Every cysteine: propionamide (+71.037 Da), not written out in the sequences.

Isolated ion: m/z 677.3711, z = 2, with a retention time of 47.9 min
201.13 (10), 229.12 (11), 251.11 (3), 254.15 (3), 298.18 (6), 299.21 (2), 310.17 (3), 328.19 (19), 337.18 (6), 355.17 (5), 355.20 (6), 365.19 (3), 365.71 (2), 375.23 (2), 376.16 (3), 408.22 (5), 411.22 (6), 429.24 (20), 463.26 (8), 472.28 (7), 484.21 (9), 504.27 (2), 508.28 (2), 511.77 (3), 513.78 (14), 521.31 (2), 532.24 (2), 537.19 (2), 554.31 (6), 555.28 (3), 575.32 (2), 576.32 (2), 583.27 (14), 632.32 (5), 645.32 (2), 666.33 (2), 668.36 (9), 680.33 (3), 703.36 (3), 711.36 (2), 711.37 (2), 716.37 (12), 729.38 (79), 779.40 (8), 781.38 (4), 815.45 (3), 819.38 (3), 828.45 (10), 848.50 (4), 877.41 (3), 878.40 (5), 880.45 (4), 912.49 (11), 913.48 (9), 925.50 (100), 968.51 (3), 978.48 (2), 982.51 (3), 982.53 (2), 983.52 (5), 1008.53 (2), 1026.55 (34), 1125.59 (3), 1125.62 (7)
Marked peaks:
375.23 y3
504.27 y4
632.32 y5
729.38 y6
365.19 y6(2+)
828.45 y7
925.50 y8
463.26 y8(2+)
1026.55 y9
513.78 y9(2+)
1125.62 y10
229.12 b2
328.19 b3
429.24 b4
711.37 y6-H2O
1008.53 y9-H2O
554.31 y10-H2O(2+)
310.17 b3-H2O
411.22 b4-H2O
508.28 b5-H2O
201.13 a2
668.36 precursor-H2O(2+)
298.18 internal-VTP
484.21 internal-PQEE
583.27 internal-PQEEV
680.33 internal-PVPQEE
Proposed sequence: DIVTPVPQEEVK
Confidence in the match: 99%
Modified residues: none
Molecular formula: C60H100N14O21
Calculated mass: 1352.7187 Da
Matched intensity: 72%
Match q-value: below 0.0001
Species: Homo sapiens
Residues whose order the peaks leave open: D1-I2, E10-K12

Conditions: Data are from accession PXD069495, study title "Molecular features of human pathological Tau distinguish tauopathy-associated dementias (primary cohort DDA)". Taxonomy: Homo sapiens. Sample conditions: material: cerebral cortex; clinical group: Alzheimer disease; extract: sarkosyl-insoluble fraction. The peptides result from digestion with trypsin. The experiment used timsTOF Pro as its mass spectrometer.